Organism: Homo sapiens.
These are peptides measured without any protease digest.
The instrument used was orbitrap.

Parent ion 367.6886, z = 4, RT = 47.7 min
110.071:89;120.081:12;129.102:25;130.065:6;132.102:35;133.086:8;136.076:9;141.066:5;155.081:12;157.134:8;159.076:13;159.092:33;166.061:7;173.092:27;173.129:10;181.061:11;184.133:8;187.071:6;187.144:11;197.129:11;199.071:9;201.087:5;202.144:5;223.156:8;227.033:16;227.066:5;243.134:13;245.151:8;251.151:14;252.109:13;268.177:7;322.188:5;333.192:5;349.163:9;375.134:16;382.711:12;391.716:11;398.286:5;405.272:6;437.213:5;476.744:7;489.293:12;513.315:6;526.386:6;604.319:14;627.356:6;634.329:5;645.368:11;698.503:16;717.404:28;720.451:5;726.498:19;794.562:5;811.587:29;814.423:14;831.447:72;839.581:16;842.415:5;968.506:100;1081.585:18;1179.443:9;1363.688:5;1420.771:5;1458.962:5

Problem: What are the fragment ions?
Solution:
333.192,y2 +KW
489.293,y3 +R
245.151,y3^2
604.319,y4 +D
717.404,y5 +L
831.447,y6 +N
968.506,y7 +H
1081.585,y8 +L
634.329,y10^2 +DA
201.087,b2 +AE
814.423,y6-17
173.092,a2
159.076,internal-DA-28
187.071,internal-DA
223.156,internal-LH-28
251.151,internal-LH
252.109,internal-HN
322.188,internal-ALH
437.213,internal-DALH
513.315,internal-LDRK
110.071,immonium H
159.092,immonium W

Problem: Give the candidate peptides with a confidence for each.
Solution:
1. AEDALHNLDRKW | 0.99